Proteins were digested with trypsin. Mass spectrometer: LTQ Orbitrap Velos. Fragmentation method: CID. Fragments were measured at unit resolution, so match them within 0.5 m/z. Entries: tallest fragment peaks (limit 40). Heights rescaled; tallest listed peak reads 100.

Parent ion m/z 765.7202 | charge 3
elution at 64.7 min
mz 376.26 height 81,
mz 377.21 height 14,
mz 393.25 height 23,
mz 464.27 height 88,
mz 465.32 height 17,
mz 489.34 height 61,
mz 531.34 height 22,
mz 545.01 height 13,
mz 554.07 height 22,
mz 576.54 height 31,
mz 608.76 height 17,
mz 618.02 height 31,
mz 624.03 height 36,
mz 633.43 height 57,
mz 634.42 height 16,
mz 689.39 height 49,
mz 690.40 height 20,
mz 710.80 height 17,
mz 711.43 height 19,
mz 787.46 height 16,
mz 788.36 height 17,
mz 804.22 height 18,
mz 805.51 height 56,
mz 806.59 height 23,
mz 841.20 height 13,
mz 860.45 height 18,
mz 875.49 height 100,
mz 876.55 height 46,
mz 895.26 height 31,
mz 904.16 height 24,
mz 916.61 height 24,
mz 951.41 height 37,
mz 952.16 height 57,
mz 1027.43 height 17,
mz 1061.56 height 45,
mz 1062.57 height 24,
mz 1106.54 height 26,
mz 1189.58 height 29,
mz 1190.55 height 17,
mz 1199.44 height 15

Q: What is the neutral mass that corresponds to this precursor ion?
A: Result 2294.139 Da; calc: (m/z − 1.00728) × 3.

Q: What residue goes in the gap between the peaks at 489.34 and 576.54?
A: A residue mass of 87.03, that of serine (S), matches the observed gap of 87.20.

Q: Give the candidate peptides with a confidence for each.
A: [TMT6plex]-YAPGAWWQGDEGDGSLK[TMT6plex] (firm, 99%)

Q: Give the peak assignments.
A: y1 376.26, y1 isotope 377.21, b1 393.25, b2 464.27, b2 isotope 465.32, y2 489.34, b7^2+ 531.34, y9-H2O^2+ 545.01, y9^2+ 554.07, y3 576.54, y10-H2O^2+ 608.76, y10^2+ 618.02, b9^2+ 624.03, y4 633.43, y4 isotope 634.42, b5 689.39, b5 isotope 690.40, y11^2+ 710.80, y6-H2O 787.46, y6-NH3 788.36, y12^2+ 804.22, y6 805.51, y6 isotope 806.59, b14^2+ 860.45, b6 875.49, b6 isotope 876.55, b15^2+ 904.16, y15^2+ 916.61, y16^2+ 952.16, b7 1061.56, b7 isotope 1062.57, y9 1106.54, b8 1189.58, b8 isotope 1190.55